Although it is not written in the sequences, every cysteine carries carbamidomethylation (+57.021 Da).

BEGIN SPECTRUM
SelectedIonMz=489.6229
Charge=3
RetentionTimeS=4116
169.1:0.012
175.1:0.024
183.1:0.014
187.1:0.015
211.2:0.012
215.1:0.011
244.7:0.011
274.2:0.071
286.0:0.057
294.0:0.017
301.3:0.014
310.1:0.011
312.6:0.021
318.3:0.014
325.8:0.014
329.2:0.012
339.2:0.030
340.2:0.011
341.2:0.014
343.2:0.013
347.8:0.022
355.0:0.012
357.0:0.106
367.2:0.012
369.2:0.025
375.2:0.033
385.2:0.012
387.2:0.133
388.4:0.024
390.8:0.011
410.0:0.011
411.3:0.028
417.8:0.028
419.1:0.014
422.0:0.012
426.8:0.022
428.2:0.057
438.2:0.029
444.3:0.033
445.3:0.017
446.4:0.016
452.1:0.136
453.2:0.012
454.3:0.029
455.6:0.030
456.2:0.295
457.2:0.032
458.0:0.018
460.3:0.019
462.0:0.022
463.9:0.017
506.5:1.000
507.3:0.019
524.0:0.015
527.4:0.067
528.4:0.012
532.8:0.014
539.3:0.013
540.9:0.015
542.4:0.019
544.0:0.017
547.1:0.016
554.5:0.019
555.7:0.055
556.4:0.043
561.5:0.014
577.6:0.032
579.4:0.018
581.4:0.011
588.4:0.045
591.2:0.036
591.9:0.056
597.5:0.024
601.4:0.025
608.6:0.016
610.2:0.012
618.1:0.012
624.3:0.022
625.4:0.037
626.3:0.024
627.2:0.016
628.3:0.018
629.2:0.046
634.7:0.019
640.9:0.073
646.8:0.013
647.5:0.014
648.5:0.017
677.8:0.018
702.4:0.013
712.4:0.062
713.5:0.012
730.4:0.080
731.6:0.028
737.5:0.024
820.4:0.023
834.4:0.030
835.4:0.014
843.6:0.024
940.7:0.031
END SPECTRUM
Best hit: ADVAVAPLT(+27.99)ITLVR
Match probability: 0.55
Competing matches: ADVAVAPLTIT(+27.99)LVR [0.30]; other [0.15]
The site of the modification is ambiguous.
Precursor neutral mass: 1465.847 Da
Labelled peaks, taking the likeliest candidate: y1 at 175.1, y2 at 274.2, b3 at 286.0, b7^2 at 312.6, b4-H2O at 339.2, b4 at 357.0, y3 at 387.2, y3 M+1 at 388.4, b5-H2O at 438.2, b5 at 456.2, b5 M+1 at 457.2, y9^2 at 506.5, b6 at 527.4, b6 M+1 at 528.4, y5 at 601.4, b7 at 624.3, y12^2 at 640.9, y6-H2O at 712.4, y6-H2O M+1 at 713.5, y6 at 730.4, y6 M+1 at 731.6, b8 at 737.5, y7 at 843.6, y8 at 940.7

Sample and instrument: Species listed for the study: Mus musculus and Rattus norvegicus. Sample details: method: Orbitrap Elite, nanoLC-MS/MS, CID top-10, positive; genotype: Noelin-1/2/3 triple knockout; treatment: affinity purification with anti-GluA1-4 antibody mix. Enzymatic digestion was performed using trypsin. These are CID spectra. Expect fragment mass errors of up to 0.5 m/z.